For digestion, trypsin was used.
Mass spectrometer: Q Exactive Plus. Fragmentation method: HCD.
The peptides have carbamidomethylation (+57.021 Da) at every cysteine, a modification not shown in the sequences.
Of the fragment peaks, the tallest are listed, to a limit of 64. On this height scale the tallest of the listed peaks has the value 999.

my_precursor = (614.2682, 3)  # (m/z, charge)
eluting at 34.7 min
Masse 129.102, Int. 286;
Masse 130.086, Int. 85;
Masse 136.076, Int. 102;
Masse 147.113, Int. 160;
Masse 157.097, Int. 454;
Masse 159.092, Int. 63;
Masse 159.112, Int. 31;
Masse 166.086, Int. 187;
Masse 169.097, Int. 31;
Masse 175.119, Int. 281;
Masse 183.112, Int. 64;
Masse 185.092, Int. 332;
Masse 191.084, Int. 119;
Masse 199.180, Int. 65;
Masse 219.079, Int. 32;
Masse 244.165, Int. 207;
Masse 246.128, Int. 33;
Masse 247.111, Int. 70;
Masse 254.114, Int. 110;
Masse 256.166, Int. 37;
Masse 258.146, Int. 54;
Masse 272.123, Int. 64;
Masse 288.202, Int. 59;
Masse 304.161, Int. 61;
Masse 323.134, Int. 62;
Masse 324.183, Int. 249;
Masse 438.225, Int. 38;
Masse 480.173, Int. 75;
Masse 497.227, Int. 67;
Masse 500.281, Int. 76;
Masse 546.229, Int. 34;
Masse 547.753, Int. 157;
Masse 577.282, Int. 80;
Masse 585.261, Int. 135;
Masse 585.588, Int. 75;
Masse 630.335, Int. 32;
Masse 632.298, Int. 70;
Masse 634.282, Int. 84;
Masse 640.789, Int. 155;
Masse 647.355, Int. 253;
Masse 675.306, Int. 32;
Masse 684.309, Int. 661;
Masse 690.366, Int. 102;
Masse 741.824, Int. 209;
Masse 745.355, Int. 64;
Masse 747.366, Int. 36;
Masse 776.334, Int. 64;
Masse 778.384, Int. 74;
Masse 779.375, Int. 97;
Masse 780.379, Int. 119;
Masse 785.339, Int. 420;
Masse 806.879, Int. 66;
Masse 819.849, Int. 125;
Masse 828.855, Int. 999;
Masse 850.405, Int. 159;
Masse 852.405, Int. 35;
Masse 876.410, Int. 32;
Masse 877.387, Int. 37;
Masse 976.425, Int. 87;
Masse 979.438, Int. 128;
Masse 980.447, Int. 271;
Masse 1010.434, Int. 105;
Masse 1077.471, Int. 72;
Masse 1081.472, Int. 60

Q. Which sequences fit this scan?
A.
1. SPSSDSWTCADASTGRR (very high)

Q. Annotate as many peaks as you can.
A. y1 (175.119), y6 (647.355), y6²⁺ (324.183), y9²⁺ (497.227), y10²⁺ (547.753), y11²⁺ (640.789), y12²⁺ (684.309), y13²⁺ (741.824), y14²⁺ (785.339), y15²⁺ (828.855), y16²⁺ (877.387), b2 (185.092), b3 (272.123), y6-NH3 (630.335), y7-NH3 (745.355), y9-NH3 (976.425), y10-NH3 (1077.471), y12-H2O²⁺ (675.306), y14-H2O²⁺ (776.334), y15-H2O²⁺ (819.849), b3-H2O (254.114), a2 (157.097), Imm-W (159.092)

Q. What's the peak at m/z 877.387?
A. Identity of m/z 877.387: y16²⁺ - the last 16 residues (PSSDSWTCADASTGRR), charge 2+.

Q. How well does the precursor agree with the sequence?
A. m/z (calc) = 614.2675; error = +1.2 ppm.

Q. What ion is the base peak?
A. The peak at m/z 828.855 is assigned to y15²⁺, which represents the last 15 residues (SSDSWTCADASTGRR), charge 2+.

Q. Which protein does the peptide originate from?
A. ADP-ribosylation factor GTPase-activating protein 1 (Arfgap1, Q9EPJ9), residues 342 to 358.